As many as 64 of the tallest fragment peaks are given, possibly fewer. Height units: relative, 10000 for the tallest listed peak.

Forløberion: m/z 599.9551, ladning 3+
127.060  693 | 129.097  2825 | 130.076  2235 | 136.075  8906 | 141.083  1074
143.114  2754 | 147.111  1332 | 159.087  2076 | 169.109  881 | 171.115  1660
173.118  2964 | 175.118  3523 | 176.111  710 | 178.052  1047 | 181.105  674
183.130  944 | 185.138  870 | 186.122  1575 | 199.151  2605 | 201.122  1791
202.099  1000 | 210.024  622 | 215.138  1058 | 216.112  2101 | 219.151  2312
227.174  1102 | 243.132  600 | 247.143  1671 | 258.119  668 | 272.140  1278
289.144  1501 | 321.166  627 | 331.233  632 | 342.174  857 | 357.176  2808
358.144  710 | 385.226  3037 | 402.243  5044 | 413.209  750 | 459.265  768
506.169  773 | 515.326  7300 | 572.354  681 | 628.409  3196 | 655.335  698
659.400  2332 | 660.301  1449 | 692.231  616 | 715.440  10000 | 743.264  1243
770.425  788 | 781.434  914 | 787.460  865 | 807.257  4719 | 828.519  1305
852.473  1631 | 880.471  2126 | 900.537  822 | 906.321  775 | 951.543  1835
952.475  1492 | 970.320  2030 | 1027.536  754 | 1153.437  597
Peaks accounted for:
715.440 y6
136.075 imm. Y
515.326 y4
402.243 y3
807.257 b6
175.118 y1
628.409 y5
970.320 b7
201.122 int LS
828.519 y7
743.264 b6-CH4SO
227.174 int LI
906.321 b7-CH4SO
506.169 b4
692.231 b5
Possible peptides: {"M(ox)PC(cam)TE(cam)DYLSLILNR": "moderate", "(cam)-M(ox)PC(cam)TEDYLSLILNR": "very low", "M(ox)PC(cam)TED(cam)YLSLILNR": "very low"}
Protein: Albumin (ALB, P02769) | Organism: Bos taurus

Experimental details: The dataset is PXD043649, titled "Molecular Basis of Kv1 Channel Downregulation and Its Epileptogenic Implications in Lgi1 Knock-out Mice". Origin (species): Mus musculus. Cleaved with trypsin. Instrument = Q Exactive.